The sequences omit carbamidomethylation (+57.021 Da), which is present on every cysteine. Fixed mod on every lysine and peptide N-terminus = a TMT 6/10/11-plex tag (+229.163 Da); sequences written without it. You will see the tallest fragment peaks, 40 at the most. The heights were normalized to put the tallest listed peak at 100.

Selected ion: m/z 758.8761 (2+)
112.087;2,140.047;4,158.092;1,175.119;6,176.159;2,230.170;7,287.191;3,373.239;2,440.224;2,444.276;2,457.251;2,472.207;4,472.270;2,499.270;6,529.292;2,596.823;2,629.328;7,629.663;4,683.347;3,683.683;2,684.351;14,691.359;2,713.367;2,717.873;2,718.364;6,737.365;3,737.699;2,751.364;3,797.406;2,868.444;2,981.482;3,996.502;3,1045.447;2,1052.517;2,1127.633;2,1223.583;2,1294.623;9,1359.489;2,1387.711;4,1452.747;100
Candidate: GNAGM(ox)QGAQGPAGR (confidence 0.90)
Monoisotopic mass: 1515.7415 Da
Backbone bonds with an ion: 6 of 13
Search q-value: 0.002
From protein: Uncharacterized protein (NEMVEDRAFT_v1g151187, A7T9D4)
Taxon: Nematostella vectensis
Measured neutral mass: 1515.738 Da
Order not shown by the fragments: N2-A3, M5-Q6, G7-Q9, G10-G13
Annotation: 175.119 y1; 457.251 y5; 713.367 y8; 287.191 b1; 472.270 b3; 529.292 b4; 158.092 y1-17; 440.224 y5-17; 981.482 y11-64; 1052.517 y12-64; 797.406 b7-64; 868.444 b8-64; 996.502 b9-64; 373.239 a2; 444.276 a3; 112.087 R-17 immonium; 230.170 tag ion

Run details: Sample species: Nematostella vectensis. Recorded for this sample: material: decellularized mesoglea (extracellular matrix). Proteolytic enzyme: trypsin. Note that the instrument was Q Exactive.